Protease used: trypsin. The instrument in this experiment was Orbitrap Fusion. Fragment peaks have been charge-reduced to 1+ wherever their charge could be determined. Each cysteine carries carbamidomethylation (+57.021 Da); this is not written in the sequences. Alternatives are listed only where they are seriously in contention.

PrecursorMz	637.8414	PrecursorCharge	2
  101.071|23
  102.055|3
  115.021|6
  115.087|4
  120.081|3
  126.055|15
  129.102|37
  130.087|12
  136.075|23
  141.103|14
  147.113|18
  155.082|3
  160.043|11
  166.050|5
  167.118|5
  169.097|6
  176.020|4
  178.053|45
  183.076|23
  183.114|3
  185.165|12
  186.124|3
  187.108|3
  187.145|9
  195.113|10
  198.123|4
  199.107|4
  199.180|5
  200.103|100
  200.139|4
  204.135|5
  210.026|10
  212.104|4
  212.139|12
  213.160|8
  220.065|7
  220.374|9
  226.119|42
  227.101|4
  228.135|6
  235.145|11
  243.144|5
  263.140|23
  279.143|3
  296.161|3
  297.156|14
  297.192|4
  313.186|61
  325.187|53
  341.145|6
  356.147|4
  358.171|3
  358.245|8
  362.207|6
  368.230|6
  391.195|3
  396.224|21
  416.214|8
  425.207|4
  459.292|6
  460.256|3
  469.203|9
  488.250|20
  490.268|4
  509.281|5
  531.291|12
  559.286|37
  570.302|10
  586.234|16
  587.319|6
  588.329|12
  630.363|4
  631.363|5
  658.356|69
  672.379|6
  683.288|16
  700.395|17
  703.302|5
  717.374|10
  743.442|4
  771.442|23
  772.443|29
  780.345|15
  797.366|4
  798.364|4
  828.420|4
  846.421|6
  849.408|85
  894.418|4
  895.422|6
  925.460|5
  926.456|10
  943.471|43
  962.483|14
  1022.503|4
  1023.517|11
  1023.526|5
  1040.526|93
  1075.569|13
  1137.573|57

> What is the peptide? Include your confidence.
AQLLPNEQYAK (99%)

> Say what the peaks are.
101.071 imm. Q
102.055 imm. E
129.102 y1-H2O
130.087 y1-NH3
136.075 imm. Y
147.113 y1
183.076 b2-NH3
200.103 b2
200.139 y2-H2O
296.161 b3-NH3
313.186 b3
325.187 internal LPN
341.145 internal PNE
425.207 y7²⁺
469.203 internal PNEQ
703.302 internal PNEQYA
849.408 y7
962.483 y8
1075.569 y9

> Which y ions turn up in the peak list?
y1, y7, y8 and y9.

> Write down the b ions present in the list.
b2 and b3.